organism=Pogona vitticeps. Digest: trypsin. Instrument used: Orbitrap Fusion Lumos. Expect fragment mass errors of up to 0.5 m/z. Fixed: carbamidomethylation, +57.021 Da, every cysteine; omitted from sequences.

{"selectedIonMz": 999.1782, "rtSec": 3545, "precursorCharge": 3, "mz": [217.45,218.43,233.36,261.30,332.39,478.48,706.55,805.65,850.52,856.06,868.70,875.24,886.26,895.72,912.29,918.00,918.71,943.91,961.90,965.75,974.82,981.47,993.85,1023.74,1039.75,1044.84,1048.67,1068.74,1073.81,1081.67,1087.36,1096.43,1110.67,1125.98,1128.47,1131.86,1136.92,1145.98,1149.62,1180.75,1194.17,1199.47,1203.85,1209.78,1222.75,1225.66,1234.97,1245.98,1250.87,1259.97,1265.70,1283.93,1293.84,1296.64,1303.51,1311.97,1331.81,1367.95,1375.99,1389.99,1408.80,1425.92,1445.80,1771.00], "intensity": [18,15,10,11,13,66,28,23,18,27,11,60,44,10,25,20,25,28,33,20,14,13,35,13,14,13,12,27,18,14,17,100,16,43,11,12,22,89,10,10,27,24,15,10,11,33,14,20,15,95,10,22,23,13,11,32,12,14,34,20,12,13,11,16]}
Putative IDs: {"IMEGPAFNHLDAPVVRVTGADVPMPYAK": "99%"}
Explained intensity: 65%
Backbone bonds with an ion: 18 of 27
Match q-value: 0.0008
Source protein: Pyruvate dehydrogenase E1 component subunit beta (PDHB, A0A6J0TU79)
Peak identities: 217.45 a2+; 478.48 y4+; 706.55 y6+; 805.65 y7+; 856.06 y24+++; 886.26 y17++; 918.00 y26+++; 943.91 y18++; 961.90 y27+++; 965.75 b18-H2O++; 974.82 b18++; 1048.67 y10+; 1068.74 y20++; 1087.36 b21-H2O++; 1096.43 b21++; 1110.67 b10+; 1125.98 y21++; 1136.92 b22-H2O++; 1145.98 b22++; 1149.62 y11+; 1194.17 b23++; 1199.47 y22++; 1225.66 b11+; 1234.97 y23++; 1250.87 b24-H2O++; 1259.97 b24++; 1296.64 b12+; 1311.97 y25++; 1375.99 y26++ or b13-H2O+; 1389.99 b26++; 1771.00 y17+